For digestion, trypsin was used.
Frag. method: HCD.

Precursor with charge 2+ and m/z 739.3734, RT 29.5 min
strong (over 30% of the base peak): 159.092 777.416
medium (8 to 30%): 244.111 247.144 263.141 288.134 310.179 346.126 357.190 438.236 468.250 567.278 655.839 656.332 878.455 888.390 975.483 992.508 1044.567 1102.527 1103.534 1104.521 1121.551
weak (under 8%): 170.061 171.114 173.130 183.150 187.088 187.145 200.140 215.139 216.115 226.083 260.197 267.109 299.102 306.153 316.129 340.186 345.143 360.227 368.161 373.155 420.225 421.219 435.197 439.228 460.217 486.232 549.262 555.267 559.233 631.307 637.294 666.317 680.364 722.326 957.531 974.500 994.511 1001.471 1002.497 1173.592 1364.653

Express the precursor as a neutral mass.
Result 1476.732 Da; calc: (m/z − 1.00728) × 2.

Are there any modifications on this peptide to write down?
No modifications to list.

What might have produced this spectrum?
LGWENTPIEQYK - confident

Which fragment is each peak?
mz,ion
159.09,immonium W
171.11,b(2)
216.12,GW-CO internal
244.11,GW internal
288.13,WE-CO internal
310.18,y(2)
316.13,WE internal
340.19,PIE internal
345.14,ENT internal
357.19,b(3)
373.16,GWE internal
420.23,y(3)-H2O
438.24,y(3)
468.25,PIEQ internal
486.23,b(4)
567.28,y(4)
631.31,PIEQY internal
680.36,y(5)
777.42,y(6)
974.50,y(8)-H2O
975.48,y(8)-NH3
992.51,y(8)
1103.53,y(9)-H2O
1104.52,y(9)-NH3
1121.55,y(9)
1364.65,y(11)

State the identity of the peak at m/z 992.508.
The annotation at m/z 992.508 is y(8), which stands for the last 8 residues (NTPIEQYK), charge 1+.

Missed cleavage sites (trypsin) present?
No, none.

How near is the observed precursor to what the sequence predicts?
Calculation gives m/z 739.3697, hence an error of +5.0 ppm.